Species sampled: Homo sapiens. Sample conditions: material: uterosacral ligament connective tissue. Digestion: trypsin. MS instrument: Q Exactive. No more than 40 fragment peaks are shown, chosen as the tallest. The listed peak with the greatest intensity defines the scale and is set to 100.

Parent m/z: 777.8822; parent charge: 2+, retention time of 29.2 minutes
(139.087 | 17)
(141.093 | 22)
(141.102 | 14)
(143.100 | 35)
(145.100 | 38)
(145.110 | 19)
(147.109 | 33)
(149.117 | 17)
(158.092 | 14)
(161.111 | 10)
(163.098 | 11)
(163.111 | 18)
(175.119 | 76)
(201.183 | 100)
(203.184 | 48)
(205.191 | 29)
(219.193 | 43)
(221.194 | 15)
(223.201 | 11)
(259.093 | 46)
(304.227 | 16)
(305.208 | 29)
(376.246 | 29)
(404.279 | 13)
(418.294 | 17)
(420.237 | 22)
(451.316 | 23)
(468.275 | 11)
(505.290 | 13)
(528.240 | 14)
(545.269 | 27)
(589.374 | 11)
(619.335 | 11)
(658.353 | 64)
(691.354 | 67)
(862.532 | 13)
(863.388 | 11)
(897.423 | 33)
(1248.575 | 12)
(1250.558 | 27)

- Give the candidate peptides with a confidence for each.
  * (itraq8)-AENYDIPSADR, 99%

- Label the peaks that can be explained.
  175.119 = y1 | 658.353 = y6 | 897.423 = b5 | 376.246 = b1 | 545.269 = y5 | 158.092 = y1-NH3 | 528.240 = y5-NH3 | 505.290 = b2 | 619.335 = b3